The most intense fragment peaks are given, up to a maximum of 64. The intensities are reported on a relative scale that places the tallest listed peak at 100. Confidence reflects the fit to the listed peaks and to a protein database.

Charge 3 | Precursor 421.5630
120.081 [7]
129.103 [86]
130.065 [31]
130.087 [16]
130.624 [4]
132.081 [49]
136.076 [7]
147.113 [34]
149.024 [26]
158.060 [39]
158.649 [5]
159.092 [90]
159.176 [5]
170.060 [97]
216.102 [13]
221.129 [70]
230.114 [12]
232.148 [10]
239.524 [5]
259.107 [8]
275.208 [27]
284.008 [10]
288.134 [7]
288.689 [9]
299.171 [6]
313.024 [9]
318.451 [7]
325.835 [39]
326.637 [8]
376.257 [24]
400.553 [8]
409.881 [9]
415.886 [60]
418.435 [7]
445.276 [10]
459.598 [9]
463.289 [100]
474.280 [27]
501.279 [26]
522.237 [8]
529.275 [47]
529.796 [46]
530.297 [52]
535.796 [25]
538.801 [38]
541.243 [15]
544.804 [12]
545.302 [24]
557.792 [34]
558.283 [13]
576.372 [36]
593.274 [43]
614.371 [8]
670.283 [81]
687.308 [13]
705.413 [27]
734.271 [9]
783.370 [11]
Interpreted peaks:
147.113 y1 +K
275.208 y2 +K
376.257 y3 +T
463.289 y4 +S
232.148 y4 2+
576.372 y5 +L
288.689 y5 2+
705.413 y6 +E
474.280 y8 2+ +NK
538.801 y9 2+ +E
687.308 b5
129.103 y1-H2O
130.087 y1-NH3
445.276 y4-H2O
529.796 y9-H2O 2+
541.243 b4-NH3
670.283 b5-NH3
783.370 b6-NH3
288.134 a2
415.886 prec-NH3 3+
159.092 imm W
530.297 y9-H2O 2+ M+1
Peptide matches:
#1 WENKELSTKK (confident, 99%)
Elemental formula: C56H91N15O18 | Monoisotopic mass: 1261.6667 Da | Error: +0.4 ppm | Cleavages seen: 8 of 9 | Organism: Homo sapiens | Measured neutral mass: 1261.667 Da

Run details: This one is from Homo sapiens. The digesting enzyme was trypsin. Fragmentation | HCD.